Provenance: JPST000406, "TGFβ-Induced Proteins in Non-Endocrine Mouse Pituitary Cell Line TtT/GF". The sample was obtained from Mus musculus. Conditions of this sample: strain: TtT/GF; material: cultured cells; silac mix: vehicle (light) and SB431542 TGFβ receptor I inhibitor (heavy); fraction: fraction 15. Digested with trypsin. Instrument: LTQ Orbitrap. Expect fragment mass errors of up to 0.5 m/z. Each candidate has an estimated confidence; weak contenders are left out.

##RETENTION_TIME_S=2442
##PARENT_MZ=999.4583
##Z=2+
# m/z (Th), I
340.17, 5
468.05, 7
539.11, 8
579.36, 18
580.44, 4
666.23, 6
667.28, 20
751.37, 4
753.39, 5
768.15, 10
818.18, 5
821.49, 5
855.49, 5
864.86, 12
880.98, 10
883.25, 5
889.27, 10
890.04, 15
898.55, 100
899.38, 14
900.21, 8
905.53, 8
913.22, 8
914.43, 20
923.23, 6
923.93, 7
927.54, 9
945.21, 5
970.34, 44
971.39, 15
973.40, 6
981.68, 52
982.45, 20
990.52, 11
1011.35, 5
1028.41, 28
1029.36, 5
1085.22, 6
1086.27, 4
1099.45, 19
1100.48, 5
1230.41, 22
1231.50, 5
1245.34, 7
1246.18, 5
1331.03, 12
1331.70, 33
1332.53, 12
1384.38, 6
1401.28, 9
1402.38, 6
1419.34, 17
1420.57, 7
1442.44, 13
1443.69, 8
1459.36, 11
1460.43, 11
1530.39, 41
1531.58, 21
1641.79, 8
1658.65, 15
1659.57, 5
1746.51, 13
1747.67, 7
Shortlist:
#1 AMHQAQTMEGC[+57.0215]SSPMVVK[+6.0201] (confidence 99%)
Monoisotopic mass: 1996.8934 Da
Mass error: +4.3 ppm
Explained intensity: 67%
Neutral mass: 1996.902 Da
Interpreted peaks:
y16^2+	898.55
y9	970.34
y14	1530.39
y12	1331.70
b9	1028.41
y11	1230.41
y14 M+1	1531.58
b6	667.28
y10	1099.45
y5	579.36
b13	1419.34
y9 M+1	971.39
y15	1658.65
y13-NH3	1442.44
b16	1746.51
y13	1459.36
prec-H2O^2+	990.52
y13 M+1	1460.43
b7	768.15
b13-H2O	1401.28
y15-NH3	1641.79
b5	539.11
y8	913.22
b11	1245.34
b16 M+1	1747.67
b4	468.05
b10	1085.22
y11 M+1	1231.50
b3	340.17
y15 M+1	1659.57
b9 M+1	1029.36
y10 M+1	1100.48
y7	753.39
b9-NH3	1011.35
b11 M+1	1246.18
b7-NH3	751.37
y5 M+1	580.44
b10 M+1	1086.27